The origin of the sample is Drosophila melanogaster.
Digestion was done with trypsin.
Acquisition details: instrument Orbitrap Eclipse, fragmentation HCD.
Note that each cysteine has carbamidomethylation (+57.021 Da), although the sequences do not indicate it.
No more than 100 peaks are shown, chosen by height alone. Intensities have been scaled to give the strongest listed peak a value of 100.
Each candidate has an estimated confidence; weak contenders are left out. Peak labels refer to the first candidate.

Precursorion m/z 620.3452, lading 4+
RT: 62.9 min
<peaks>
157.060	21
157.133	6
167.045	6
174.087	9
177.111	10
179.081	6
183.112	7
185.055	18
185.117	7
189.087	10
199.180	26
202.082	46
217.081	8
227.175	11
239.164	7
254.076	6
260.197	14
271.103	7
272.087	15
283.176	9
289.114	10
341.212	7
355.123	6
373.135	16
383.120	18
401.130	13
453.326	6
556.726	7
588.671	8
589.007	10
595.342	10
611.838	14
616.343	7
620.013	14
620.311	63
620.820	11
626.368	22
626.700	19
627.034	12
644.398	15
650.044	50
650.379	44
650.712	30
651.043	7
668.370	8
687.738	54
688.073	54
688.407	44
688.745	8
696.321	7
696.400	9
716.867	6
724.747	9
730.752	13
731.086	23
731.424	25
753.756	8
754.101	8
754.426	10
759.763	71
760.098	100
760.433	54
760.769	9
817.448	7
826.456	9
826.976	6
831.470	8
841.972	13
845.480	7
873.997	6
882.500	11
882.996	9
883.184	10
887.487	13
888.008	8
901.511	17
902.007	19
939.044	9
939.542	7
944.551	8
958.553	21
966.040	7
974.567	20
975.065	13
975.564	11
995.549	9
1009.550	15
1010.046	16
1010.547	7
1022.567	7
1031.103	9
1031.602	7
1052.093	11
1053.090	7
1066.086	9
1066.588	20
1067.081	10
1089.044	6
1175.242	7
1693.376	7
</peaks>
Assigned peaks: a2 = 174.087; b2-NH3 = 185.055; b2 = 202.082; y2 = 260.197; b3-H2O = 271.103; b3-NH3 = 272.087; b3 = 289.114; b4-NH3 = 401.130; y15+++ = 588.671; y15+++ isotope = 589.007; y5 = 595.342; y16+++ = 626.368; y16+++ isotope = 626.700; y16+++ 2nd isotope = 627.034; y17+++ = 650.044; y17+++ isotope = 650.379; y17+++ 2nd isotope = 650.712; y17+++ 3rd isotope = 651.043; y18+++ = 687.738; y18+++ isotope = 688.073; y18+++ 2nd isotope = 688.407; y18+++ 3rd isotope = 688.745; y19+++ = 730.752; y19+++ isotope = 731.086; y19+++ 2nd isotope = 731.424; y20+++ = 759.763; y20+++ isotope = 760.098; y20+++ 2nd isotope = 760.433; y20+++ 3rd isotope = 760.769; y14-NH3++ = 817.448; y15-NH3++ = 873.997; y15++ = 882.500; y15++ isotope = 882.996; y16++ = 939.044; y16++ isotope = 939.542; y17-NH3++ = 966.040; y17++ = 974.567; y17++ isotope = 975.065; y17++ 2nd isotope = 975.564; y18++ = 1031.103; y18++ isotope = 1031.602
Interpretation: SNSELALISILRLRSDDTSFLK (confidence 90%)
Share of listed intensity explained: 58%; Cleavages seen: 8 of 21; Protein match: Lethal (3) 80Fj, isoform A (l(3)80Fj, Q7PLL6); Species: Drosophila melanogaster; Neutral mass: 2477.352 Da